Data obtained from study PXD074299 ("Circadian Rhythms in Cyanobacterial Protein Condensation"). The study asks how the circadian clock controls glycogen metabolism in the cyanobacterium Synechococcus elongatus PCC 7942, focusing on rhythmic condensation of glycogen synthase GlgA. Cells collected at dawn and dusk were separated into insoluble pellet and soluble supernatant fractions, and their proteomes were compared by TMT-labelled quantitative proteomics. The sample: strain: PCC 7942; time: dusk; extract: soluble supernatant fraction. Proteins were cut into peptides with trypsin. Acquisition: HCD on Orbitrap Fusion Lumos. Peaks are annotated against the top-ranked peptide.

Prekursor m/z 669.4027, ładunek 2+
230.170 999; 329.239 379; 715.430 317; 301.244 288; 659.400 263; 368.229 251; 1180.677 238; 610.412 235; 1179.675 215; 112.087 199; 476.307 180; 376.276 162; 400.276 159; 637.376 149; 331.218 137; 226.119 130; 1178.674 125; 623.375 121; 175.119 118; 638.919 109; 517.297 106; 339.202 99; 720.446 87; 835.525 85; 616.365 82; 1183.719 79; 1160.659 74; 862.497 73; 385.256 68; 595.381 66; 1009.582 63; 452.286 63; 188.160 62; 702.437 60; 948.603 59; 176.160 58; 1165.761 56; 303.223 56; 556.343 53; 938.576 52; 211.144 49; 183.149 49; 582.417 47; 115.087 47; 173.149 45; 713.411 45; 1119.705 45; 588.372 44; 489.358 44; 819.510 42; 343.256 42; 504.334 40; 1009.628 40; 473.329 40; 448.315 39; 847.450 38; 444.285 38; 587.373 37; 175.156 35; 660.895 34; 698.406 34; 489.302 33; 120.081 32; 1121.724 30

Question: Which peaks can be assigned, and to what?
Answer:
* 230.170 = whole tag
* 329.239 = b(1)
* 715.430 = y(4)
* 301.244 = a(1)
* 476.307 = b(2)
* 376.276 = y(1)
* 623.375 = b(3)
* 862.497 = y(5)
* 595.381 = a(3)
* 504.334 = y(2)
* 448.315 = a(2)
* 660.895 = precursor-NH3 2+
* 698.406 = y(4)-NH3
* 120.081 = imm. F

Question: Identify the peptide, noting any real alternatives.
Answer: [TMT6plex]-VFFPNQK[TMT6plex]
Reliability: near certain, 99%